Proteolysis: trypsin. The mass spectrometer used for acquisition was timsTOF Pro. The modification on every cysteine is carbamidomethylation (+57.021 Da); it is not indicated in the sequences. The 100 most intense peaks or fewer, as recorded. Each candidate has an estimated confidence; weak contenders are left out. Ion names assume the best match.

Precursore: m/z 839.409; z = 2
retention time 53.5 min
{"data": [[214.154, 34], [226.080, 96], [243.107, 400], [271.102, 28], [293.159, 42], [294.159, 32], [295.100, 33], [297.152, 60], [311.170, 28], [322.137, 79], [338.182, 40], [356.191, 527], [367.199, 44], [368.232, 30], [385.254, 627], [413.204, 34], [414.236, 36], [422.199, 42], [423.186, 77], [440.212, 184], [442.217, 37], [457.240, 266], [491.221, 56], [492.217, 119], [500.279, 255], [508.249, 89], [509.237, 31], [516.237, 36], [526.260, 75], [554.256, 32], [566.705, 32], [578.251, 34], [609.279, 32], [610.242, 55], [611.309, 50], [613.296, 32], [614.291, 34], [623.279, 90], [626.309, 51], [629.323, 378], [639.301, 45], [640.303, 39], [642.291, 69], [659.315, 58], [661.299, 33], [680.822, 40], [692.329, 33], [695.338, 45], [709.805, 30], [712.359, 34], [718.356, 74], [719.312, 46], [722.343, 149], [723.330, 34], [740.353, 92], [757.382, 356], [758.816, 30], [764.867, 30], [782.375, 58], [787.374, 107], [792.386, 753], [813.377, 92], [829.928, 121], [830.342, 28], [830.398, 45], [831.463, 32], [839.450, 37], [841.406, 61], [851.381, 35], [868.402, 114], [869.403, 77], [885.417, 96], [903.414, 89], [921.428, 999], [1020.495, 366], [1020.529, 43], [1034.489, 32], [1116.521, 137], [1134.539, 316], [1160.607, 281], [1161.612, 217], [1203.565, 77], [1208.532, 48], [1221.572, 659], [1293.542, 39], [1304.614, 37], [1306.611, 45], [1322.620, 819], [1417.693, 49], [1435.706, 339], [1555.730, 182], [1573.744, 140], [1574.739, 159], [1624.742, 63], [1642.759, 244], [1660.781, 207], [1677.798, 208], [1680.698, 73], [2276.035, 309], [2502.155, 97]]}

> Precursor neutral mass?
Taking the proton mass 1.00728 off the m/z and then multiplying by 2 gives 1676.803 Da.

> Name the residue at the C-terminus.
Arginine, written R.

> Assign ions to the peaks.
226.080 is b2-NH3; 243.107 is b2; 338.182 is b3-H2O; 356.191 is b3; 368.232 is y3-NH3; 385.254 is y3; 440.212 is b4-NH3; 457.240 is b4; 500.279 is y4; 526.260 is b5-H2O; 611.309 is y5-H2O; 629.323 is y5; 718.356 is y12++; 740.353 is b7-NH3; 757.382 is b7; 782.375 is y13++; 792.386 is y6; 830.398 is prec-H2O++; 903.414 is y7-H2O; 921.428 is y7; 1020.495 is y8; 1116.521 is y9-H2O; 1134.539 is y9; 1203.565 is y10-H2O; 1221.572 is y10; 1293.542 is b11; 1304.614 is y11-H2O; 1322.620 is y11; 1417.693 is y12-H2O; 1435.706 is y12; 1677.798 is prec

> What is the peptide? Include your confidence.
{"NQITSNVEYEDPLR": "99%"}

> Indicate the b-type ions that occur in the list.
b2, b3, b4, b7 and b11.

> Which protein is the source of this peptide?
Uncharacterized protein si:ch211-288g17.4 (si:ch211-288g17.4, A0A6P6LUS9, Carassius auratus), residues 271 to 284; number of other genes with the same peptide: 4.

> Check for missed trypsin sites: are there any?
None.